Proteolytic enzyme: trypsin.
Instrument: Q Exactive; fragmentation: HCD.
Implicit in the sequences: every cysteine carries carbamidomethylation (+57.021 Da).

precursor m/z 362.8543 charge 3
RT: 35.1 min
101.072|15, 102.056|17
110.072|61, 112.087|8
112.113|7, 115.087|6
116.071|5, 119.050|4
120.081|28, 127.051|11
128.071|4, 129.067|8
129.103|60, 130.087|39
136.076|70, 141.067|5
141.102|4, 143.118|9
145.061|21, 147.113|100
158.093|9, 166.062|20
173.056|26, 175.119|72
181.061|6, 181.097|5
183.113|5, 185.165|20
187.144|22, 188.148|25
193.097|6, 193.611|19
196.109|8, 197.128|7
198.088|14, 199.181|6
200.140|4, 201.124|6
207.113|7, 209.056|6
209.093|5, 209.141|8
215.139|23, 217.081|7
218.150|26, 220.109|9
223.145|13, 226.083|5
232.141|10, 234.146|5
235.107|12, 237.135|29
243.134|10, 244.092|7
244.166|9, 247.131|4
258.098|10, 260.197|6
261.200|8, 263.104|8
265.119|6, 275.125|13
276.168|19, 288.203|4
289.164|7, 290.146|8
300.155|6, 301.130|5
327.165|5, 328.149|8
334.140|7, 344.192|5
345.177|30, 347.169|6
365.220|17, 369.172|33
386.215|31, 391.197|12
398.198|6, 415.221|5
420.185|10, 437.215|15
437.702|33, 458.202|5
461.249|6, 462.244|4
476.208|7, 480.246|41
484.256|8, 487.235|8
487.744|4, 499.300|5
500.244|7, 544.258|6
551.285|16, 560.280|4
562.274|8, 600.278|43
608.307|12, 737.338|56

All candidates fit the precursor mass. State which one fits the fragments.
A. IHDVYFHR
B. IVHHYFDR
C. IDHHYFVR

Result: B, IVHHYFDR. Match counts for b and y ions: 2 for A, 8 for B and 2 for C.

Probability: 0.99
Labelled peaks: 110.07 [immonium H]; 112.09 [immonium R-NH3]; 120.08 [immonium F]; 136.08 [immonium Y]; 158.09 [y1-NH3]; 175.12 [y1]; 185.17 [a2]; 290.15 [y2]; 369.17 [y5++]; 420.19 [y3-NH3]; 437.22 [y3]; 437.70 [y6++]; 487.24 [y7++]; 600.28 [y4]; 737.34 [y5]